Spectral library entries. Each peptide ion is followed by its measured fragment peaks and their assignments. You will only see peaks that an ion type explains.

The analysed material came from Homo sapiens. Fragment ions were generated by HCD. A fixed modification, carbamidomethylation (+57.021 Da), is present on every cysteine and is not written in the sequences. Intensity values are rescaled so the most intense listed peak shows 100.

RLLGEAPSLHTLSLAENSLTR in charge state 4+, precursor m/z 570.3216
mz=110.072 i=13 ion=H immonium
mz=173.093 i=5 ion=int EA-CO
mz=175.120 i=17 ion=y1
mz=201.088 i=9 ion=int EA
mz=202.082 i=3 ion=int NS
mz=259.141 i=6 ion=y2-NH3
mz=276.168 i=31 ion=y2
mz=383.278 i=4 ion=b3
mz=389.252 i=33 ion=y3
mz=440.300 i=5 ion=b4
mz=476.284 i=44 ion=y4
mz=537.809 i=26 ion=b10²⁺
mz=572.318 i=10 ion=y5-H2O
mz=573.303 i=20 ion=y5-NH3
mz=579.327 i=28 ion=b11-H2O²⁺
mz=588.332 i=38 ion=b11²⁺
mz=590.328 i=71 ion=y5
mz=612.388 i=5 ion=a6
mz=635.869 i=25 ion=b12-H2O²⁺
mz=640.380 i=21 ion=b6
mz=644.875 i=19 ion=b12²⁺
mz=679.385 i=100 ion=b13-H2O²⁺
mz=688.391 i=53 ion=b13²⁺
mz=701.361 i=13 ion=y6-H2O
mz=702.347 i=26 ion=y6-NH3
mz=719.371 i=34 ion=y6
mz=735.927 i=41 ion=b14-H2O²⁺
mz=744.934 i=10 ion=b14²⁺
mz=771.444 i=4 ion=b15-H2O²⁺
mz=771.947 i=5 ion=b15-H2O²⁺ 13C
mz=772.395 i=4 ion=y7-H2O
mz=773.382 i=11 ion=y7-NH3
mz=780.452 i=23 ion=b15²⁺
mz=790.408 i=13 ion=y7
mz=824.467 i=6 ion=b8
mz=844.972 i=11 ion=b16²⁺
mz=845.473 i=12 ion=b16²⁺ 13C
mz=909.551 i=7 ion=a9
mz=937.549 i=23 ion=b9
mz=990.524 i=3 ion=y9
mz=1074.611 i=4 ion=b10
Assignment confidence: 99%

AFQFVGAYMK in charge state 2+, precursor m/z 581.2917
mz=101.071 i=30 ion=Q immonium
mz=104.053 i=5 ion=M immonium
mz=120.081 i=100 ion=F immonium
mz=129.103 i=32 ion=y1-H2O
mz=130.087 i=11 ion=y1-NH3
mz=136.076 i=20 ion=Y immonium
mz=147.113 i=22 ion=y1
mz=191.118 i=47 ion=a2
mz=219.113 i=16 ion=b2
mz=228.135 i=6 ion=int VGA
mz=248.139 i=6 ion=int FQ-CO
mz=276.135 i=11 ion=int FQ
mz=278.153 i=13 ion=y2
mz=292.130 i=12 ion=int GAY
mz=347.171 i=10 ion=b3
mz=441.216 i=12 ion=y3
mz=494.241 i=4 ion=b4
mz=512.256 i=5 ion=y4
mz=569.275 i=24 ion=y5
mz=668.344 i=15 ion=y6
mz=815.412 i=19 ion=y7
mz=926.443 i=10 ion=y8-NH3
mz=943.470 i=5 ion=y8
Assignment confidence: 99%

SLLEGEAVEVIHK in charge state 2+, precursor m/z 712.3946
mz=110.072 i=12 ion=H immonium
mz=129.103 i=6 ion=y1-H2O
mz=147.114 i=8 ion=y1
mz=173.129 i=95 ion=a2
mz=201.124 i=100 ion=b2
mz=215.140 i=14 ion=int LE-CO
mz=243.134 i=24 ion=int LE
mz=251.151 i=5 ion=int IH
mz=266.162 i=11 ion=y2-H2O
mz=284.174 i=46 ion=y2
mz=300.155 i=9 ion=int LEG
mz=314.208 i=41 ion=b3
mz=397.257 i=12 ion=y3
mz=496.328 i=29 ion=y4
mz=612.337 i=13 ion=y11²⁺
mz=625.371 i=26 ion=y5
mz=724.443 i=27 ion=y6
mz=795.477 i=42 ion=y7
mz=924.518 i=13 ion=y8
mz=981.537 i=98 ion=y9
mz=1092.582 i=9 ion=y10-H2O
mz=1110.587 i=64 ion=y10
mz=1223.679 i=26 ion=y11
Assignment confidence: 99%